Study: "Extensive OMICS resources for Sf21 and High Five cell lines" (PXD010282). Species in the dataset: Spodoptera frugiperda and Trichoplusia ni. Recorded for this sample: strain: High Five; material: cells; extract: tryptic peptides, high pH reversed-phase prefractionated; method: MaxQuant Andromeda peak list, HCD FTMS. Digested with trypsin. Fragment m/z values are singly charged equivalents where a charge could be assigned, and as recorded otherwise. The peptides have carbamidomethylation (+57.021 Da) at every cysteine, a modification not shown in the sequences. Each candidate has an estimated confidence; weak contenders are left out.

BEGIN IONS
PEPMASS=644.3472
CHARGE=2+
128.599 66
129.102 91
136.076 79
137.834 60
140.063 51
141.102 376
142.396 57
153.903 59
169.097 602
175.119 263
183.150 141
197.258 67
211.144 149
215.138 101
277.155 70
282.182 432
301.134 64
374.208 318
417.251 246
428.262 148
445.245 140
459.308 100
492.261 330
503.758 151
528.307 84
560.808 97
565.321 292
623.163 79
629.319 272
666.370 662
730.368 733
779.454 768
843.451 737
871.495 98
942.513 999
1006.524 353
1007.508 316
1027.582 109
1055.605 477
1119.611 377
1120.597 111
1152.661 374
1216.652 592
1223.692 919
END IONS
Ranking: {"APLYLTHGIM[Oxidation]R": "high, 99%"}
Molecular formula: C58H94N16O15S; Error: -0.5 ppm; Intensity explained: 78%; Bond coverage: 8 of 10; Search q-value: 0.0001; Source protein: Cytochrome P450 306a1 (LOC113504562, A0A7E5WPN3); Position in protein: 94-104; Protein's organism: Trichoplusia ni; Order taken from the database: G8-M10
Fragment assignments: 136.076 (immonium Y), 141.102 (a2), 169.097 (b2), 175.119 (y1), 183.150 (internal-PL-CO), 211.144 (internal-PL), 215.138 (internal-LT), 277.155 (internal-LY), 282.182 (b3), 374.208 (internal-PLY), 417.251 (a4), 428.262 (y4-CH4SO), 445.245 (b4), 492.261 (y4), 503.758 (y8²⁺), 565.321 (y5-CH4SO), 629.319 (y5), 666.370 (y6-CH4SO), 730.368 (y6), 779.454 (y7-CH4SO), 843.451 (y7), 942.513 (y8-CH4SO), 1006.524 (y8), 1055.605 (y9-CH4SO), 1152.661 (y10-CH4SO), 1216.652 (y10)